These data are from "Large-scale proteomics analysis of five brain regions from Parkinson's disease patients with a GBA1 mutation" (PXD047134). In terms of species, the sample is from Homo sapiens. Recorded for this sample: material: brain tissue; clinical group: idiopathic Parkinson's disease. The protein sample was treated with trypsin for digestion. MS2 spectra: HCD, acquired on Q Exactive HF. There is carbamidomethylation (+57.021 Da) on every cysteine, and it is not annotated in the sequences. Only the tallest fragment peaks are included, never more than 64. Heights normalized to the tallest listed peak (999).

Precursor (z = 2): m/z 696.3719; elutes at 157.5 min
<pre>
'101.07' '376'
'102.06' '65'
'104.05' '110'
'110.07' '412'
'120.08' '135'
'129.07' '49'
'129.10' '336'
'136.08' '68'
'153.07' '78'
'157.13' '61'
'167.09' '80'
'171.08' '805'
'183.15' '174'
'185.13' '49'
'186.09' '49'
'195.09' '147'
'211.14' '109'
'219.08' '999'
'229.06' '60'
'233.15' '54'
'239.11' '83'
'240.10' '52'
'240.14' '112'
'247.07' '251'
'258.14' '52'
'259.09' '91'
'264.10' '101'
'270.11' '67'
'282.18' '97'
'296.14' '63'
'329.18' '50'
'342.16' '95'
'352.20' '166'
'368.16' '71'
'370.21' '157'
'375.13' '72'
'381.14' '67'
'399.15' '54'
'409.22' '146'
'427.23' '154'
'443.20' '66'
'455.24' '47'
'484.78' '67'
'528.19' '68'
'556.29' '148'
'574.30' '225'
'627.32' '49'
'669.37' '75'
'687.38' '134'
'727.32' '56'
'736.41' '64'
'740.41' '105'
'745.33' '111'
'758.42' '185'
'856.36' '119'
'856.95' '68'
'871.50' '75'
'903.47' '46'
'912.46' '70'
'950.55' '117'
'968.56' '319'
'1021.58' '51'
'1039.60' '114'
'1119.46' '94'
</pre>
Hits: {"EQQLQIFNLMK": "uncertain, 55%", "FIYVEIAFFSR": "outside chance, 20%", "none of these": "outside chance, 25%"}
More than one sequence is compatible with the scan.
Neutral mass: 1390.729 Da
Fragment matches for the leading candidate:
<pre>
'101.07' '376' "immonium Q"
'102.06' '65' "a(1)"
'104.05' '110' "immonium M"
'110.07' '412' "?"
'120.08' '135' "immonium F"
'129.07' '49' "?"
'129.10' '336' "y(1)-H2O"
'136.08' '68' "?"
'153.07' '78' "?"
'157.13' '61' "?"
'167.09' '80' "?"
'171.08' '805' "?"
'183.15' '174' "?"
'185.13' '49' "?"
'186.09' '49' "?"
'195.09' '147' "?"
'211.14' '109' "?"
'219.08' '999' "?"
'229.06' '60' "?"
'233.15' '54' "?"
'239.11' '83' "?"
'240.10' '52' "b(2)-H2O"
'240.14' '112' "?"
'247.07' '251' "?"
'258.14' '52' "?"
'259.09' '91' "?"
'264.10' '101' "?"
'270.11' '67' "?"
'282.18' '97' "?"
'296.14' '63' "?"
'329.18' '50' "?"
'342.16' '95' "?"
'352.20' '166' "?"
'368.16' '71' "b(3)-H2O"
'370.21' '157' "?"
'375.13' '72' "?"
'381.14' '67' "?"
'399.15' '54' "?"
'409.22' '146' "?"
'427.23' '154' "?"
'443.20' '66' "?"
'455.24' '47' "?"
'484.78' '67' "?"
'528.19' '68' "?"
'556.29' '148' "?"
'574.30' '225' "?"
'627.32' '49' "b(5)"
'669.37' '75' "?"
'687.38' '134' "?"
'727.32' '56' "?"
'736.41' '64' "?"
'740.41' '105' "b(6)"
'745.33' '111' "?"
'758.42' '185' "?"
'856.36' '119' "?"
'856.95' '68' "?"
'871.50' '75' "?"
'903.47' '46' "?"
'912.46' '70' "?"
'950.55' '117' "?"
'968.56' '319' "?"
'1021.58' '51' "?"
'1039.60' '114' "?"
'1119.46' '94' "?"
</pre>